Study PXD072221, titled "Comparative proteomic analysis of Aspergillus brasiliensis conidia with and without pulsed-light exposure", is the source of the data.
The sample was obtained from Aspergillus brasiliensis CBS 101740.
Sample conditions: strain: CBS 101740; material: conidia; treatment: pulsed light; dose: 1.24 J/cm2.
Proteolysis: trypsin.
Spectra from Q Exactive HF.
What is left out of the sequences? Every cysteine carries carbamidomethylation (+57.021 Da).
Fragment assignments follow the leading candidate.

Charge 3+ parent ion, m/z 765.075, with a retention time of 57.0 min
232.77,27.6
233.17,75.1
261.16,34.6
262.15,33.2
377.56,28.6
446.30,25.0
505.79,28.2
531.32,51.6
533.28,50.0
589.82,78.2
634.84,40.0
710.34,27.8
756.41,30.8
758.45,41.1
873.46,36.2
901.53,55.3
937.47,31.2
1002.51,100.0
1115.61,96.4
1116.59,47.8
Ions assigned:
- 262.15: y2
- 531.32: y5
- 533.28: b9++
- 758.45: y7
- 937.47: b8
- 1002.51: y9
- 1115.61: y10
Best candidate: KHIEDVSQQLIEDNIVAVSR - high, 90%
Mods: none
Chemical formula: C98H165N29O34
Monoisotopic mass: 2292.2074 Da
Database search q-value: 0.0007
Protein's organism: Aspergillus brasiliensis
Measured neutral mass: 2292.203 Da
Stretches of unproven order: K1-Q8, E12-D13, N14-I15, V16-V18, S19-R20